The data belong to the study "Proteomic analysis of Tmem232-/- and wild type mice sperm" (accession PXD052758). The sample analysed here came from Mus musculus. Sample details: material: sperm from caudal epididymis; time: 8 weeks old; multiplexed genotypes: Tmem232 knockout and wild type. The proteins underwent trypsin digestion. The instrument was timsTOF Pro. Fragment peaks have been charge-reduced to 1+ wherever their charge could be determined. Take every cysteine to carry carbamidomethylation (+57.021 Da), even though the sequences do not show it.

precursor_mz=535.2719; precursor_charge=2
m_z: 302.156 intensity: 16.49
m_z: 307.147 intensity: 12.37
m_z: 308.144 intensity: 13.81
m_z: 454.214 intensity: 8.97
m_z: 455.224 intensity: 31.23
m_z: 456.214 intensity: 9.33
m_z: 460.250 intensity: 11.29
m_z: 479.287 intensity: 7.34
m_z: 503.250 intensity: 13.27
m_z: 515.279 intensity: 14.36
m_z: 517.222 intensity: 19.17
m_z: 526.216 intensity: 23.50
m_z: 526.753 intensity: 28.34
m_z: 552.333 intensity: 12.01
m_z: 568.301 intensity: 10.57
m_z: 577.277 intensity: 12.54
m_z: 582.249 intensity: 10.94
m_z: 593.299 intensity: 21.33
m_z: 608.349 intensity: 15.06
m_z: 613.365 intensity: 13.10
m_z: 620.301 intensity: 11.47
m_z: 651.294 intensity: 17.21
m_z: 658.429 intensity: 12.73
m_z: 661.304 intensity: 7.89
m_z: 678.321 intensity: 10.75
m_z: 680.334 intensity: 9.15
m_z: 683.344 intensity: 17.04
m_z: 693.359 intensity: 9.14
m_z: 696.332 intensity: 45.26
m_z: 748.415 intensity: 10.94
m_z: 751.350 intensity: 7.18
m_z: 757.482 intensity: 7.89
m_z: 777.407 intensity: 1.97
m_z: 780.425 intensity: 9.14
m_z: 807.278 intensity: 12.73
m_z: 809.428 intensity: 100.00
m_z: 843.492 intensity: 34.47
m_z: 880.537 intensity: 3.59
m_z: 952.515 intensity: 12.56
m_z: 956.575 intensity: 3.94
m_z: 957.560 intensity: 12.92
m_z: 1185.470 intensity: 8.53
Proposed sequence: M(+15.99)LLELFCK
Chance of being right: 99%
Alternative assignments: none close
Modifications: oxidation on M1
Calculated monoisotopic mass: 1068.5348 Da
Error: -5.2 ppm
Share of listed intensity explained: 33%
Bonds covered: 5 of 7
Peaks accounted for:
307.147,y2
454.214,y3
503.250,b4
526.753,precursor-17^2
678.321,y5-18
696.332,y5
809.428,y6